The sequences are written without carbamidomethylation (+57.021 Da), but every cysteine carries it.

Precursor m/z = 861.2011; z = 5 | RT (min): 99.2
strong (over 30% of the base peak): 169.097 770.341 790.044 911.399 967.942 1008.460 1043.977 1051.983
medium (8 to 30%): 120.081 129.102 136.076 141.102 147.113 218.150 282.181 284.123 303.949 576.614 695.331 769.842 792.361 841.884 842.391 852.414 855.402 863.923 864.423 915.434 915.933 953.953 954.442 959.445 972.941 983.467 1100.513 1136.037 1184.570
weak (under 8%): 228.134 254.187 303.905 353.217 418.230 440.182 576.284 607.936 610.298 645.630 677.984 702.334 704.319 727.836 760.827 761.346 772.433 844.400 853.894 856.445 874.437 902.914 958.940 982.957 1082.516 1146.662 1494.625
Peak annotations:
y1 +K 147.11
y2 +A 218.15
y4 +AE 418.23
y6 +NY 695.33
y8 +CK 983.47
y9 +V 1082.52
y12++ +DQE 727.84
y13++ +E 792.36
y14++ +V 841.88
y15++ +F 915.43
y16++ +D 972.94
y17++ +A 1008.46
y18++ +A 1043.98
y19++ +I 1100.51
y20++ +A 1136.04
y21++ +P 1184.57
y21+++ 790.04
b12++ 704.32
b13++ +M 769.84
b15++ +PA 853.89
b16++ +D 911.40
b16+++ 607.94
b17++ +L 967.94
b17+++ 645.63
b18+++ +P 677.98
b19++ +A 1051.98
y1-H2O 129.10
b13-H2O++ 760.83
b17-H2O++ 958.94
b17-NH3++ 959.45
internal-PA-CO 141.10
internal-PA 169.10
internal-LPA 282.18
internal-PAD 284.12
internal-PAIA 353.22
Imm-F 120.08
Imm-Y 136.08
b13++ isotope 770.34
y14++ isotope 842.39
y15++ isotope 915.93
Candidates, best first:
1. KAHCLSEVEHDTMPADLPAIAADFVEDQEVCKNYAEAK 99%
PTMs: only the fixed ones; Calculated mass: 4300.9715 Da; Precursor error: -0.6 ppm; Share of listed intensity explained: 81%; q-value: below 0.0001; From protein: Albumin (Alb, P07724); Measured neutral mass: 4300.969 Da; Order taken from the database: K1-T12, P14-A15, D27-E29, C31-K32, N33-Y34, A35-E36

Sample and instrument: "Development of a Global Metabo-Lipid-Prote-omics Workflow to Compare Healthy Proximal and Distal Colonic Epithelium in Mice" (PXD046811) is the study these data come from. The analysed material came from Mus musculus. Conditions of this sample: genotype: wild type; health: healthy. The digesting enzyme was trypsin. Instrument = Q Exactive HF-X; fragmentation = HCD.